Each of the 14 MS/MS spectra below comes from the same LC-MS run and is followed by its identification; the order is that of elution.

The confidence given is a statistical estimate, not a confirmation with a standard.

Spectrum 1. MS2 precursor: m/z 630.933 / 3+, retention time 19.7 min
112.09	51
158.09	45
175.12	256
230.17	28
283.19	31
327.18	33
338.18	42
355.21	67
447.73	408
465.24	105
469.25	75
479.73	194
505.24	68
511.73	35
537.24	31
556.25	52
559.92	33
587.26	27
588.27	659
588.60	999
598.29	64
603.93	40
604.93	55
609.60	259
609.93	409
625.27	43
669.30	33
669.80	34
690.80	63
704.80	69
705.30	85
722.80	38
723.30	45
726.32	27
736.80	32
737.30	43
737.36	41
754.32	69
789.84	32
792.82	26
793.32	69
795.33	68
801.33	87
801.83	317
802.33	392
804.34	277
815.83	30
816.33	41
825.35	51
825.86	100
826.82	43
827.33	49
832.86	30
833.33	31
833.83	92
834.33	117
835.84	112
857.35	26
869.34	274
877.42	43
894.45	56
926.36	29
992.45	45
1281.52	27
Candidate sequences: {"[TMTpro]-C[Carbamidomethyl]C[Carbamidomethyl]EDGM[Oxidation]RENPM[Oxidation]R": 0.90}
PTMs: a TMTpro tag on the N-terminus, carbamidomethylation on C1, carbamidomethylation on C2, oxidation on M6 and oxidation on M11; Backbone bonds with an ion: 7 of 11
Marked peaks:
- 175.12: y1 +R
- 511.73: y8^2+
- 465.24: b1 +[TMTpro]-C[Carbamidomethyl]
- 625.27: b2 +C[Carbamidomethyl]
- 754.32: b3 +E
- 869.34: b4 +D
- 926.36: b5 +G
- 736.80: b9^2+
- 158.09: y1-17
- 355.21: y3-64
- 469.25: y4-64
- 598.29: y5-64
- 479.73: y8-64^2+
- 726.32: a3
- 609.60: p-64^3+
- 112.09: immonium R-17
- 609.93: p-64^3+ isotope
- 737.30: b9^2+ isotope

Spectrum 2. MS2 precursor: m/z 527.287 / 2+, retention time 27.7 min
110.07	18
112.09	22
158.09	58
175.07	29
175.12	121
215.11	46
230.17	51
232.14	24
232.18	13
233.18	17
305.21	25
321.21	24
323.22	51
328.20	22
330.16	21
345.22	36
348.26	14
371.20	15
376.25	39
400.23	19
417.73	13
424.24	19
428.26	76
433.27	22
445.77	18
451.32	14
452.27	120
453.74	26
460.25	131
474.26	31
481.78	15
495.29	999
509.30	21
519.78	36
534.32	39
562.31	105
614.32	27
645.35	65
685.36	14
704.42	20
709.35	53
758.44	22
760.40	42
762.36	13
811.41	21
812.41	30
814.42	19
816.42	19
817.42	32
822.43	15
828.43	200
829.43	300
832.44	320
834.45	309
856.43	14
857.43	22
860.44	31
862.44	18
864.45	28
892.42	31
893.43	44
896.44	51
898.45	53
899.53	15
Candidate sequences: {"[TMTpro]-AGEM[Oxidation]LGR": 0.90}
PTMs: a TMTpro tag on the N-terminus and oxidation on M4; Backbone bonds with an ion: 6 of 6
Marked peaks:
- 175.12: y1 +R
- 232.14: y2 +G
- 345.22: y3 +L
- 376.25: b1 +[TMTpro]-A
- 433.27: b2 +G
- 562.31: b3 +E
- 709.35: b4 +M[Oxidation]
- 822.43: b5 +L
- 158.09: y1-17
- 215.11: y2-17
- 328.20: y3-17
- 428.26: y4-64
- 614.32: y6-64
- 645.35: b4-64
- 758.44: b5-64
- 348.26: a1
- 534.32: a3
- 495.29: p-64^2+
- 112.09: immonium R-17
- 305.21: whole tag

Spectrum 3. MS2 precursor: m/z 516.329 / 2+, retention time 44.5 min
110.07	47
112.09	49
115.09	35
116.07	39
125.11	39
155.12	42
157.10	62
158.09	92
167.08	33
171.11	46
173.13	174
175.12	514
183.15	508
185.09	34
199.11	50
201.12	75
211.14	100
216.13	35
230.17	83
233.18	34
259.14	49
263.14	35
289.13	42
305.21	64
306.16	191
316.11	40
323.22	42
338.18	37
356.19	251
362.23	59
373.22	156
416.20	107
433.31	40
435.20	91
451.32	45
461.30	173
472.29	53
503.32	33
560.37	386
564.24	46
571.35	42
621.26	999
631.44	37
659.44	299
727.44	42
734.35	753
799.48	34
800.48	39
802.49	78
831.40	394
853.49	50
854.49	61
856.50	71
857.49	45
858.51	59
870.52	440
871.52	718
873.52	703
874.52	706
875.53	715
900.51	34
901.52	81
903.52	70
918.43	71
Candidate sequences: {"[TMTpro]-GVVVPTR": 0.95}
PTMs: a TMTpro tag on the N-terminus; Backbone bonds with an ion: 5 of 6
Marked peaks:
- 175.12: y1 +R
- 373.22: y3 +PT
- 472.29: y4 +V
- 571.35: y5 +V
- 362.23: b1 +[TMTpro]-G
- 461.30: b2 +V
- 560.37: b3 +V
- 659.44: b4 +V
- 158.09: y1-17
- 259.14: y2-17
- 356.19: y3-17
- 433.31: a2
- 631.44: a4
- 112.09: immonium R-17
- 305.21: whole tag

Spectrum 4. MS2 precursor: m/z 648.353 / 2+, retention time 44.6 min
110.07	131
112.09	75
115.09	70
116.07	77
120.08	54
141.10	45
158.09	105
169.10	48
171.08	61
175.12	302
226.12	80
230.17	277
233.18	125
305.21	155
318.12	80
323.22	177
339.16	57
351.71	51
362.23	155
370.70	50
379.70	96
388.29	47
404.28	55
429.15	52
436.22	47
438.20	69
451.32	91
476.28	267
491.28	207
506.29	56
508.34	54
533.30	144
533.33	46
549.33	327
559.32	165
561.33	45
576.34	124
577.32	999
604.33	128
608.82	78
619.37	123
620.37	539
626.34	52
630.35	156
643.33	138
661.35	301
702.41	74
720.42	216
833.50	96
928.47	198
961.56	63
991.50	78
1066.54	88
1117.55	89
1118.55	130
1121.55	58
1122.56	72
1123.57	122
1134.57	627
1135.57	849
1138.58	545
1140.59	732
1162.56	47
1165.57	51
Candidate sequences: {"[TMTpro]-GGSLTLQC[Carbamidomethyl]R": 0.90}
PTMs: a TMTpro tag on the N-terminus and carbamidomethylation on C8; Backbone bonds with an ion: 7 of 8
Marked peaks:
- 175.12: y1 +R
- 362.23: b1 +[TMTpro]-G
- 506.29: b3 +GS
- 619.37: b4 +L
- 720.42: b5 +T
- 833.50: b6 +L
- 961.56: b7 +Q
- 158.09: y1-17
- 318.12: y2-17
- 702.41: b5-18
- 112.09: immonium R-17
- 305.21: whole tag

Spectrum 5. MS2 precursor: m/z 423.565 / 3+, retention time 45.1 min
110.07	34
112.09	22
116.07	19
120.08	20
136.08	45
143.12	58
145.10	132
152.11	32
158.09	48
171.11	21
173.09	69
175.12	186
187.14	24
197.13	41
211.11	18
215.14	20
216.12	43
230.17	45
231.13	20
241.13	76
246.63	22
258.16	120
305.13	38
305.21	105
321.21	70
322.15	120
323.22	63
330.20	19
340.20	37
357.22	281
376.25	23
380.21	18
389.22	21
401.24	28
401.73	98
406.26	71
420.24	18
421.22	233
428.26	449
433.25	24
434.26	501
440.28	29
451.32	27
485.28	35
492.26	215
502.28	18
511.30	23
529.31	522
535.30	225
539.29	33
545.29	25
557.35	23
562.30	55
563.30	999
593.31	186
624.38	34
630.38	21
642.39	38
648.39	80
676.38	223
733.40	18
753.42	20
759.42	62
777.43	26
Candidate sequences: {"[TMTpro]-EELTAVM[Oxidation]R": 0.99}
PTMs: a TMTpro tag on the N-terminus and oxidation on M7; Backbone bonds with an ion: 7 of 7
Marked peaks:
- 175.12: y1 +R
- 322.15: y2 +M[Oxidation]
- 421.22: y3 +V
- 211.11: y3^2+
- 492.26: y4 +A
- 246.63: y4^2+
- 593.31: y5 +T
- 434.26: b1 +[TMTpro]-E
- 563.30: b2 +E
- 676.38: b3 +L
- 777.43: b4 +T
- 158.09: y1-17
- 258.16: y2-64
- 305.13: y2-17
- 357.22: y3-64
- 428.26: y4-64
- 529.31: y5-64
- 642.39: y6-64
- 545.29: b2-18
- 759.42: b4-18
- 406.26: a1
- 535.30: a2
- 648.39: a3
- 143.12: internal-AV-28
- 145.10: internal-TA-28
- 171.11: internal-AV
- 173.09: internal-TA
- 187.14: internal-LT-28
- 197.13: internal-LT-18
- 215.14: internal-LT
- 112.09: immonium R-17
- 305.21: whole tag

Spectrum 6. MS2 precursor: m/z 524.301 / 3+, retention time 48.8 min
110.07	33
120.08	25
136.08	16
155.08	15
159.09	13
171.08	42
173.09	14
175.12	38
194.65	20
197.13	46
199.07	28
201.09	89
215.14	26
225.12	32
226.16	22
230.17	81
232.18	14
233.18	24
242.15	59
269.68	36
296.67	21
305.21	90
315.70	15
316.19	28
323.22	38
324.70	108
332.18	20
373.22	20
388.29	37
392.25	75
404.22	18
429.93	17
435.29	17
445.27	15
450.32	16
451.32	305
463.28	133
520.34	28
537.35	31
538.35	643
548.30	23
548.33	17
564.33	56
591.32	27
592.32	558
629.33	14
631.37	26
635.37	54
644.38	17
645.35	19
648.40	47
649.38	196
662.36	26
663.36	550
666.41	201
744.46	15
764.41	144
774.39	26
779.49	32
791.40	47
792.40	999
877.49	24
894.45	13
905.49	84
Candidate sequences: {"[TMTpro]-SAEAELQSK[TMTpro]": 0.99}
PTMs: a TMTpro tag on the N-terminus and a TMTpro tag on K9; Backbone bonds with an ion: 8 of 8
Marked peaks:
- 451.32: y1 +K[TMTpro]
- 226.16: y1^2+
- 538.35: y2 +S
- 269.68: y2^2+
- 666.41: y3 +Q
- 779.49: y4 +L
- 392.25: b1 +[TMTpro]-S
- 463.28: b2 +A
- 592.32: b3 +E
- 663.36: b4 +A
- 792.40: b5 +E
- 905.49: b6 +L
- 520.34: y2-18
- 648.40: y3-18
- 649.38: y3-17
- 324.70: y3-18^2+
- 445.27: b2-18
- 645.35: b4-18
- 774.39: b5-18
- 435.29: a2
- 564.33: a3
- 635.37: a4
- 764.41: a5
- 877.49: a6
- 173.09: internal-AE-28
- 201.09: internal-AE
- 242.15: internal-LQ
- 305.21: whole tag

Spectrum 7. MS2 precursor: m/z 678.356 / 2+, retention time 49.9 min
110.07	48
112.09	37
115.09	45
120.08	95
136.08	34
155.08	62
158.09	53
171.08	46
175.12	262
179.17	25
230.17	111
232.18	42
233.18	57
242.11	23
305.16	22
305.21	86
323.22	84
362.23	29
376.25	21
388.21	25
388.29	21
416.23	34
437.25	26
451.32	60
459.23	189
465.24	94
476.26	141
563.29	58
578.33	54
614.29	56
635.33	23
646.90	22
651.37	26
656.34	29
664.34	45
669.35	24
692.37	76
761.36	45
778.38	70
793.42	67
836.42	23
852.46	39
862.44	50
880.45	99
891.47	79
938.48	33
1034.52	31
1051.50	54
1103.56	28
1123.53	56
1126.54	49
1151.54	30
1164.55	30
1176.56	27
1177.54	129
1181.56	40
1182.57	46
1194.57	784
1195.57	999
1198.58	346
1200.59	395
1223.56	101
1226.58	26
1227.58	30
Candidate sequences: {"[TMTpro]-C[Carbamidomethyl]INTSPGFR": 0.99}
PTMs: a TMTpro tag on the N-terminus and carbamidomethylation on C1; Backbone bonds with an ion: 7 of 8
Marked peaks:
- 175.12: y1 +R
- 476.26: y4 +PGF
- 563.29: y5 +S
- 664.34: y6 +T
- 778.38: y7 +N
- 891.47: y8 +I
- 465.24: b1 +[TMTpro]-C[Carbamidomethyl]
- 578.33: b2 +I
- 692.37: b3 +N
- 793.42: b4 +T
- 880.45: b5 +S
- 1034.52: b7 +PG
- 158.09: y1-17
- 305.16: y2-17
- 459.23: y4-17
- 761.36: y7-17
- 862.44: b5-18
- 1164.55: b8-17
- 437.25: a1
- 852.46: a5
- 669.35: p-18^2+
- 242.11: internal-SPG
- 112.09: immonium R-17
- 120.08: immonium F
- 305.21: whole tag

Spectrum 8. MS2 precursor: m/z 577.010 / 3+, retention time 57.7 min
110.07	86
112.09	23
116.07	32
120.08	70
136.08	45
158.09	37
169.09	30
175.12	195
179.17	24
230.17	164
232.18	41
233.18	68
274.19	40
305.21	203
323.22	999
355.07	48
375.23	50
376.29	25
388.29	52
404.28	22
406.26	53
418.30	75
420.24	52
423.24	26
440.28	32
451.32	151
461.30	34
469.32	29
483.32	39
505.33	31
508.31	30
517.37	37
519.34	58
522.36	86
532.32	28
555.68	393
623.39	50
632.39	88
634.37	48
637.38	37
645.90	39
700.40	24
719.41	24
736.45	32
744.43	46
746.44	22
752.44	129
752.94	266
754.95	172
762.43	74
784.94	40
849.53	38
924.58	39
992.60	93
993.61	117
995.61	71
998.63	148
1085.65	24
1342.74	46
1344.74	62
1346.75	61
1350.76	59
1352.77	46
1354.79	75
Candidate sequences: {"[TMTpro]-DLK[TMTpro]M[Oxidation]LETVR": 0.90}
PTMs: a TMTpro tag on the N-terminus, a TMTpro tag on K3 and oxidation on M4; Backbone bonds with an ion: 5 of 8
Marked peaks:
- 175.12: y1 +R
- 274.19: y2 +V
- 375.23: y3 +T
- 420.24: b1 +[TMTpro]-D
- 483.32: b3^2+ +LK[TMTpro]
- 1354.79: b6 +M[Oxidation]LE
- 158.09: y1-17
- 700.40: y6-64
- 719.41: b7-18^2+
- 505.33: a2
- 555.68: p-64^3+
- 112.09: immonium R-17
- 305.21: whole tag

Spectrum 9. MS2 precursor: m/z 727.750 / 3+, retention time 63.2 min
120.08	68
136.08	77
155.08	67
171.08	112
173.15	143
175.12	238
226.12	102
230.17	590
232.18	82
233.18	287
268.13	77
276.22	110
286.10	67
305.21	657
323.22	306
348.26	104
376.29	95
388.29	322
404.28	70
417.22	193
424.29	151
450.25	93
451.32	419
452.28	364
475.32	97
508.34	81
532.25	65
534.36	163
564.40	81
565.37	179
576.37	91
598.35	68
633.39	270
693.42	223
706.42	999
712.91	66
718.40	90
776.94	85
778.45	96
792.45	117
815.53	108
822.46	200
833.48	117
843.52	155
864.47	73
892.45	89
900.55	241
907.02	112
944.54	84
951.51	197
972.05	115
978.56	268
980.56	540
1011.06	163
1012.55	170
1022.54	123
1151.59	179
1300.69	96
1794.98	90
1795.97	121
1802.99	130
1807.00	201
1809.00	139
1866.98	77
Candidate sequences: {"[TMTpro]-FLQEEAEK[TMTpro]M[Oxidation]K[TMTpro]": 0.99}
PTMs: a TMTpro tag on the N-terminus, a TMTpro tag on K8, oxidation on M9 and a TMTpro tag on K10; Backbone bonds with an ion: 9 of 9
Marked peaks:
- 451.32: y1 +K[TMTpro]
- 598.35: y2 +M[Oxidation]
- 452.28: b1 +[TMTpro]-F
- 565.37: b2 +L
- 693.42: b3 +Q
- 822.46: b4 +E
- 951.51: b5 +E
- 1022.54: b6 +A
- 1151.59: b7 +E
- 792.45: b8^2+ +K[TMTpro]
- 534.36: y2-64
- 424.29: a1
- 706.42: p-64^3+
- 633.39: internal-AEK[TMTpro]
- 120.08: immonium F
- 305.21: whole tag

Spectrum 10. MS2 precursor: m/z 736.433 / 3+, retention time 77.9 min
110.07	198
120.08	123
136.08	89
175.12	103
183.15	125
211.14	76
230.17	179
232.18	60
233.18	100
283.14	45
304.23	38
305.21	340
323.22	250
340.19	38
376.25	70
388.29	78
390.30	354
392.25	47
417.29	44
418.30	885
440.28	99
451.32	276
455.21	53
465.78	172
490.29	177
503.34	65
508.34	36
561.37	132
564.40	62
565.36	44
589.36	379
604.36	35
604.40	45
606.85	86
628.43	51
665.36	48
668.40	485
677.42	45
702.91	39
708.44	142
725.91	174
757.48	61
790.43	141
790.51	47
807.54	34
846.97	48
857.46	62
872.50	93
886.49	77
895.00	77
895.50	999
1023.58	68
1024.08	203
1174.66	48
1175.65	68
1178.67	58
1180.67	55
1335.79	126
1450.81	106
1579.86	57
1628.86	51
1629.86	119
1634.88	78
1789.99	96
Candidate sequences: {"[TMTpro]-IPIEDGSGEVVLSRK[TMTpro]": 0.99}
PTMs: a TMTpro tag on the N-terminus and a TMTpro tag on K15; Backbone bonds with an ion: 8 of 14
Marked peaks:
- 451.32: y1 +K[TMTpro]
- 807.54: y4 +LSR
- 503.34: y6^2+ +VV
- 1335.79: y10
- 668.40: y10^2+
- 1450.81: y11 +D
- 725.91: y11^2+
- 1579.86: y12 +E
- 790.43: y12^2+
- 846.97: y13^2+ +I
- 1789.99: y14 +P
- 895.50: y14^2+
- 418.30: b1 +[TMTpro]-I
- 628.43: b3 +PI
- 757.48: b4 +E
- 872.50: b5 +D
- 677.42: y3-17
- 790.51: y4-17
- 886.49: y14-18^2+
- 390.30: a1
- 183.15: internal-PI-28
- 211.14: internal-PI
- 340.19: internal-PIE
- 455.21: internal-PIED
- 305.21: whole tag

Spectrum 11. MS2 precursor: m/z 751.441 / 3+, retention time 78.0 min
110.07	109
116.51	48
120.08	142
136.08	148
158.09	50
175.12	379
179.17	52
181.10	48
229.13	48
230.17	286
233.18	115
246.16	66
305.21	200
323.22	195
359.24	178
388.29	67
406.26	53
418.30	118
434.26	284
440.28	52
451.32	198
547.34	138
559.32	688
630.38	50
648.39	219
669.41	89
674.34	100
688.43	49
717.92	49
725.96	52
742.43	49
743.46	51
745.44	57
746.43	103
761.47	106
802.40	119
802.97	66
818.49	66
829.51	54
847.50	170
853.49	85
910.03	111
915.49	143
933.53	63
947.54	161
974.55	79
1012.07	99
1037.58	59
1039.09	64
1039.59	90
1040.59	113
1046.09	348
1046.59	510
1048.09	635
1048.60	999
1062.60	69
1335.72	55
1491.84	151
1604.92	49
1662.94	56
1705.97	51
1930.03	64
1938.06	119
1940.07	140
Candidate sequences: {"[TMTpro]-ELTIGSK[TMTpro]LQDAEIAR": 0.99}
PTMs: a TMTpro tag on the N-terminus and a TMTpro tag on K7; Backbone bonds with an ion: 12 of 14
Marked peaks:
- 175.12: y1 +R
- 246.16: y2 +A
- 359.24: y3 +I
- 559.32: y5 +AE
- 674.34: y6 +D
- 802.40: y7 +Q
- 915.49: y8 +L
- 717.92: y10^2+ +SK[TMTpro]
- 1491.84: y11 +G
- 746.43: y11^2+
- 1604.92: y12 +I
- 802.97: y12^2+
- 1705.97: y13 +T
- 853.49: y13^2+
- 910.03: y14^2+ +L
- 434.26: b1 +[TMTpro]-E
- 547.34: b2 +L
- 648.39: b3 +T
- 761.47: b4 +I
- 818.49: b5 +G
- 669.41: b7^2+ +SK[TMTpro]
- 725.96: b8^2+ +L
- 847.50: b10^2+ +QD
- 947.54: b12^2+ +AE
- 1039.59: b14^2+ +IA
- 158.09: y1-17
- 229.13: y2-17
- 630.38: b3-18
- 743.46: b4-18
- 406.26: a1
- 745.44: p-18^3+
- 305.21: whole tag

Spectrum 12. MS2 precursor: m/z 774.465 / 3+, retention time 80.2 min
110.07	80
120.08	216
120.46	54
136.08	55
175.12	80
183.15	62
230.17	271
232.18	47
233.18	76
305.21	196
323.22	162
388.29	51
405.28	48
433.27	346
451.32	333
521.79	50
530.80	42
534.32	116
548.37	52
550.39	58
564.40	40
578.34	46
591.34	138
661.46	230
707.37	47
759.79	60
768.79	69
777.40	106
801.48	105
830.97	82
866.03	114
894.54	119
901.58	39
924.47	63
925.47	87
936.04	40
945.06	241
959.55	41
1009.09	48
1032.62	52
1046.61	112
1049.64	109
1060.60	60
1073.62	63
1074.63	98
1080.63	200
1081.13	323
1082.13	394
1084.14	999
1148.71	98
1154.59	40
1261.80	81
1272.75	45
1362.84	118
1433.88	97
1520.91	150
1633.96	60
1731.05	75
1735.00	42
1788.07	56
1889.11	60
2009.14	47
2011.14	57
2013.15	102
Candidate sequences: {"[TMTpro]-QTGPISATLVMTRPIK[TMTpro]": 0.99}
PTMs: a TMTpro tag on the N-terminus and a TMTpro tag on K16; Backbone bonds with an ion: 12 of 15
Marked peaks:
- 451.32: y1 +K[TMTpro]
- 564.40: y2 +I
- 661.46: y3 +P
- 1049.64: y6 +MTR
- 1148.71: y7 +V
- 1261.80: y8 +L
- 1362.84: y9 +T
- 1433.88: y10 +A
- 1520.91: y11 +S
- 1731.05: y13 +PI
- 866.03: y13^2+
- 1788.07: y14 +G
- 894.54: y14^2+
- 1889.11: y15 +T
- 945.06: y15^2+
- 433.27: b1 +[TMTpro]-Q
- 534.32: b2 +T
- 591.34: b3 +G
- 801.48: b5 +PI
- 959.55: b7 +SA
- 1060.60: b8 +T
- 1272.75: b10 +LV
- 830.97: b13^2+ +MTR
- 936.04: b15^2+ +PI
- 901.58: y5-17
- 1032.62: y6-17
- 405.28: a1
- 768.79: p-17^3+
- 305.21: whole tag

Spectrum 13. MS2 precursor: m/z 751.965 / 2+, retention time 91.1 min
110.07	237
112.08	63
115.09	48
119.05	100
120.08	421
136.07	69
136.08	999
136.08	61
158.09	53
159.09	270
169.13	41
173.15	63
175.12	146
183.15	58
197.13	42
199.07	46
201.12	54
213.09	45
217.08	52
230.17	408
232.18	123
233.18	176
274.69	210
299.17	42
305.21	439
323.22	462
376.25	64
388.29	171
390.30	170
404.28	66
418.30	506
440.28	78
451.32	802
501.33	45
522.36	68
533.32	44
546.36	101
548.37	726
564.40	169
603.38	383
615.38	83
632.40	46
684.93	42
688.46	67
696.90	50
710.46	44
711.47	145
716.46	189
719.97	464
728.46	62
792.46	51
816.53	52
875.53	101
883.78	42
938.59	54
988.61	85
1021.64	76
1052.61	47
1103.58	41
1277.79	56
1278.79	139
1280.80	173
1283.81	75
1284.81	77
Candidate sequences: {"[TMTpro]-LM[Oxidation]NIFLK[TMTpro]": 0.98}
PTMs: a TMTpro tag on the N-terminus, oxidation on M2 and a TMTpro tag on K7; Backbone bonds with an ion: 5 of 6
Marked peaks:
- 451.32: y1 +K[TMTpro]
- 564.40: y2 +L
- 711.47: y3 +F
- 938.59: y5 +NI
- 418.30: b1 +[TMTpro]-L
- 792.46: b4 +M[Oxidation]NI
- 1052.61: b6 +FL
- 1021.64: y6-64
- 501.33: b2-64
- 615.38: b3-64
- 728.46: b4-64
- 875.53: b5-64
- 988.61: b6-64
- 390.30: a1
- 719.97: p-64^2+
- 120.08: immonium F
- 305.21: whole tag

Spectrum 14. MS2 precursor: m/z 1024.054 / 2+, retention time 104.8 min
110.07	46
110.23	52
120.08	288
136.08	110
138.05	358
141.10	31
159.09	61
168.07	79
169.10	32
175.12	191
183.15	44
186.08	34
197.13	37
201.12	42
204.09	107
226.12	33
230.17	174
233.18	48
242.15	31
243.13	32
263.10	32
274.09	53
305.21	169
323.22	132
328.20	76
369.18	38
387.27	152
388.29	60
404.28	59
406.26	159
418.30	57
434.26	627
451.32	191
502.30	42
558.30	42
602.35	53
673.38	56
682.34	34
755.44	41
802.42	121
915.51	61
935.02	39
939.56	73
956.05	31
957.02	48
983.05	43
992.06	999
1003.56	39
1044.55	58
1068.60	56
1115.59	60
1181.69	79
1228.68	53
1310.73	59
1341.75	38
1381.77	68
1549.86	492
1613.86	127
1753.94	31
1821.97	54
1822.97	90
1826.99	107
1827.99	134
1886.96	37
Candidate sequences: {"[TMTpro]-EPAAEIEALLGM[Oxidation]DLVR": 0.99}
PTMs: a TMTpro tag on the N-terminus and oxidation on M12; Backbone bonds with an ion: 12 of 15
Marked peaks:
- 175.12: y1 +R
- 387.27: y3 +LV
- 502.30: y4 +D
- 1003.56: y9
- 1613.86: y15
- 434.26: b1 +[TMTpro]-E
- 602.35: b3 +PA
- 673.38: b4 +A
- 802.42: b5 +E
- 915.51: b6 +I
- 1044.55: b7 +E
- 1115.59: b8 +A
- 1228.68: b9 +L
- 1341.75: b10 +L
- 755.44: y7-64
- 939.56: y9-64
- 1068.60: y10-64
- 558.30: y10-17^2+
- 1181.69: y11-64
- 1310.73: y12-64
- 1381.77: y13-64
- 1549.86: y15-64
- 406.26: a1
- 992.06: p-64^2+
- 369.18: internal-PAAE
- 305.21: whole tag

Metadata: Taxonomy: Homo sapiens. Enzymatic digestion was performed using trypsin. The instrument in this experiment was Orbitrap Exploris 480; ions were fragmented by HCD.